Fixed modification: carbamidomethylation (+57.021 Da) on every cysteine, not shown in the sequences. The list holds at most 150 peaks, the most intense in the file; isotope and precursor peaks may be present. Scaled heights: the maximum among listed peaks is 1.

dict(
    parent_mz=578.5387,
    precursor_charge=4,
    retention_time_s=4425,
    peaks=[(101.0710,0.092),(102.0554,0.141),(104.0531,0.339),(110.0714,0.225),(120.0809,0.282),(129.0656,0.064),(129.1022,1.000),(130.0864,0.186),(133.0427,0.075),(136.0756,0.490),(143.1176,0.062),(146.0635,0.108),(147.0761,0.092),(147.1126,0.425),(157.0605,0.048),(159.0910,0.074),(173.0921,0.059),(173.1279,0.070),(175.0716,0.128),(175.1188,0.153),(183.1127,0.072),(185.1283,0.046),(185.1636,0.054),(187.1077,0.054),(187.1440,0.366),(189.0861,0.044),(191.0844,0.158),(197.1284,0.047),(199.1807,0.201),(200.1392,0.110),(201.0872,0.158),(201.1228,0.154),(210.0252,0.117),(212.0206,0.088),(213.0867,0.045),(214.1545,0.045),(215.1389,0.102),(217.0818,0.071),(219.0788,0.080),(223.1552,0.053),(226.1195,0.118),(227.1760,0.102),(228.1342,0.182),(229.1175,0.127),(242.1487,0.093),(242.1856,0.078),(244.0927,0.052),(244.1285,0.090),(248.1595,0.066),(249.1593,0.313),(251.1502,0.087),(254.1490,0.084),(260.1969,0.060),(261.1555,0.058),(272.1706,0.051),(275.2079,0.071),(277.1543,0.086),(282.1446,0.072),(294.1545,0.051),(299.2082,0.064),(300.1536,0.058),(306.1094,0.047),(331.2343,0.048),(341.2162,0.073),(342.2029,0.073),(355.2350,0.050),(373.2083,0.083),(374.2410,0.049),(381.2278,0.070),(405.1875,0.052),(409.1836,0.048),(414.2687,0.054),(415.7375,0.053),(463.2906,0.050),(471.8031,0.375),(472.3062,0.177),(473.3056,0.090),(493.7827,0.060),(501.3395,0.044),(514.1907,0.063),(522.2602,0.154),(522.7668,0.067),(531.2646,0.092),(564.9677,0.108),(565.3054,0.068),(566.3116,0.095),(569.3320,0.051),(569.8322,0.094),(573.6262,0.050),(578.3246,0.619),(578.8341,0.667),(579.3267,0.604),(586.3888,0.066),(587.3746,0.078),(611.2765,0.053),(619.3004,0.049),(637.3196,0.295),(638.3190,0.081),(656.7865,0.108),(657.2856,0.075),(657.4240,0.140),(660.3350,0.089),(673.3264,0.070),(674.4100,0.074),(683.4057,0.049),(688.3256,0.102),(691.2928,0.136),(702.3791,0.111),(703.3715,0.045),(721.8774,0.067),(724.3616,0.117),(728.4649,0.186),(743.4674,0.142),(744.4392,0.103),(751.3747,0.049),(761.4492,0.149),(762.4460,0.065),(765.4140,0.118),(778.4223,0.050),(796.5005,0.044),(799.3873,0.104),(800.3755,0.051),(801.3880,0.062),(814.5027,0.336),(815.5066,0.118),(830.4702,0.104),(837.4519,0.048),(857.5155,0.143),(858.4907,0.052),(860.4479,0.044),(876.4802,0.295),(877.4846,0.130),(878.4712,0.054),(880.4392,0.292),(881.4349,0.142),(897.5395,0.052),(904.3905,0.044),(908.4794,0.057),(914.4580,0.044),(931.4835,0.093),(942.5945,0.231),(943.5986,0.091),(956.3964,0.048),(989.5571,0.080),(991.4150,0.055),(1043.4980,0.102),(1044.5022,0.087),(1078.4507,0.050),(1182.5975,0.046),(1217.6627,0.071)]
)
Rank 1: MSSSEEDSKIDLLDSSAQLKK (probable)
Monoisotopic mass: 2310.1261 Da
Precursor mass error: -0.2 ppm
Share of listed intensity explained: 19%
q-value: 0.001
Residues the ladder does not order: M1-S2, S4-I10, D11-L12, A17-L19
Fragment ions: [(147.1126, "y(1) +K"), (275.2079, "y(2) +K"), (587.3746, "y(5) +AQL"), (674.4100, "y(6) +S"), (761.4492, "y(7) +S"), (381.2278, "y(7)(2+)"), (876.4802, "y(8) +D"), (989.5571, "y(9) +L"), (1217.6627, "y(11) +DL"), (219.0788, "b(2) +MS"), (306.1094, "b(3) +S"), (129.1022, "y(1)-H2O"), (130.0864, "y(1)-NH3"), (191.0844, "a(2)"), (101.0710, "Imm-Q"), (102.0554, "Imm-E"), (104.0531, "Imm-M"), (762.4460, "y(7) iso1"), (877.4846, "y(8) iso1")]

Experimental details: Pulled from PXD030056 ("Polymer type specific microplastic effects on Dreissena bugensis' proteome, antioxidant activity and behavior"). Taxonomy: Dreissena rostriformis bugensis. Sample details: material: digestive gland. The digesting enzyme was trypsin. The measurements were made on Q Exactive HF-X.